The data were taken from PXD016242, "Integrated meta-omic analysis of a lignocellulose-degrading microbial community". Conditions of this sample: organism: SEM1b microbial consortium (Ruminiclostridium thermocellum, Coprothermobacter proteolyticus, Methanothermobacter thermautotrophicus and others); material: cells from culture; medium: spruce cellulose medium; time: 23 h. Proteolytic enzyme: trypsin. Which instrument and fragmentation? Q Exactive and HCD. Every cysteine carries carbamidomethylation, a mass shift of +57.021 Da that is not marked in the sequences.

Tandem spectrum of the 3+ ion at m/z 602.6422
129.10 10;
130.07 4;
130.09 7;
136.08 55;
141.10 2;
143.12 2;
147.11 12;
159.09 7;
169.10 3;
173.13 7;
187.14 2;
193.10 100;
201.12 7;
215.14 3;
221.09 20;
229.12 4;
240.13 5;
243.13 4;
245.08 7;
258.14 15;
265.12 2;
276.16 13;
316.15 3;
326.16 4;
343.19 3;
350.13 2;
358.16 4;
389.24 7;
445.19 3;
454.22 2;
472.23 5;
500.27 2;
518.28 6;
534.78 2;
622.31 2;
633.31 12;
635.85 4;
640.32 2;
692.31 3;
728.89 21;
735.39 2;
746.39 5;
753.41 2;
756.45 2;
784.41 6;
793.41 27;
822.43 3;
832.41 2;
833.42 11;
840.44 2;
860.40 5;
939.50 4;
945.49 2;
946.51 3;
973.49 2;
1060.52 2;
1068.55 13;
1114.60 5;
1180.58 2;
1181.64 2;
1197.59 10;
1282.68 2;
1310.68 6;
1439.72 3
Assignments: y1 +K = 147.11, y2 +E = 276.16, y3 +I = 389.24, y4 +E = 518.28, y5 +D = 633.31, y6 +I = 746.39, y7 +S = 833.42, y8 +L = 946.51, y10 +PA = 1114.60, y11++ +R = 635.85, y12++ +W = 728.89, y13++ +E = 793.41, b2 +GY = 221.09, b3 +E = 350.13, b5 +WR = 692.31, b7 +PA = 860.40, b8 +L = 973.49, b9 +S = 1060.52, y1-H2O = 129.10, y1-NH3 = 130.09, y2-H2O = 258.14, y4-H2O = 500.27, y13-H2O++ = 784.41, a2 = 193.10, a7 = 832.41, a8 = 945.49, PA-CO internal = 141.10, PA internal = 169.10, LS-CO internal = 173.13, LS internal = 201.12, EI-CO internal = 215.14, ID internal = 229.12, EI internal = 243.13, DE internal = 245.08, SID internal = 316.15, WR internal = 343.19, IDE internal = 358.16, SIDE internal = 445.19, EWR-H2O internal = 454.22, EWR internal = 472.23, Y immonium = 136.08, W immonium = 159.09
Leading candidate: GYEWRPALSIDEIEK, probability 99%
Molecular formula: C82H124N20O26 | Calculated monoisotopic mass: 1804.8996 Da | Precursor error: +2.9 ppm | Bond coverage: 12 of 14 | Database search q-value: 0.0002 | Protein match: Aluminum resistance family protein (Cthe_0794, A3DDK0) | Location: 184-198 | Neutral mass: 1804.905 Da | Residues whose order the peaks leave open: G1-Y2, P6-A7